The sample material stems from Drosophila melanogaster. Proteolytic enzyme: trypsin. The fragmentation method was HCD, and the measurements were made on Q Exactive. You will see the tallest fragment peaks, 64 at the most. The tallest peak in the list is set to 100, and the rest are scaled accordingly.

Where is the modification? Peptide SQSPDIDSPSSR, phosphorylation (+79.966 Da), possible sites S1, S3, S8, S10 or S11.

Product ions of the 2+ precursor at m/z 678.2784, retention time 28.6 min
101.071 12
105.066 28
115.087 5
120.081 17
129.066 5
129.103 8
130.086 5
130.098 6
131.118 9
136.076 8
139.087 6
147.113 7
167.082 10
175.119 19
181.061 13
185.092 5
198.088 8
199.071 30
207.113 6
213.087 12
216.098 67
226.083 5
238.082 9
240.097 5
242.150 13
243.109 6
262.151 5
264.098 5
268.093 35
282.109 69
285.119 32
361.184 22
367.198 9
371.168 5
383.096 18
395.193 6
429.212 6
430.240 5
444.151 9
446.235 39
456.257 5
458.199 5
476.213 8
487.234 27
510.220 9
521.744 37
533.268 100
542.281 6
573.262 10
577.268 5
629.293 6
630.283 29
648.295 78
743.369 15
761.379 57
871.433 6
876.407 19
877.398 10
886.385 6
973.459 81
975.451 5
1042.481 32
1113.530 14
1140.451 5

ion(s): b2 at 216.098 and y10 at 1140.451 | fits: S3 | does not fit: S1. S3, not S8, is consistent with y5 at 533.268, y6 at 648.295 and y9 at 973.459. The fragment evidence, y5 at 533.268, y6 at 648.295 and y9 at 973.459, agrees with S3 but not with S10. The modification resides on S3; written in full, SQS(+79.97)PDIDSPSSR.

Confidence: firm
Annotation:
* 101.07 = imm Q
* 167.08 = int SP-H2O
* 175.12 = y1
* 185.09 = int SP
* 198.09 = b2-H2O
* 199.07 = b2-NH3
* 213.09 = int PD
* 216.10 = b2
* 262.15 = y2
* 285.12 = b3-H3PO4
* 383.10 = b3
* 429.21 = y4-NH3
* 446.24 = y4
* 487.23 = y9²⁺
* 521.74 = y10-H3PO4²⁺
* 533.27 = y5
* 629.29 = p-H3PO4²⁺
* 630.28 = y6-H2O
* 648.30 = y6
* 743.37 = y7-H2O
* 761.38 = y7
* 876.41 = y8
* 973.46 = y9
* 1042.48 = y10-H3PO4
* 1140.45 = y10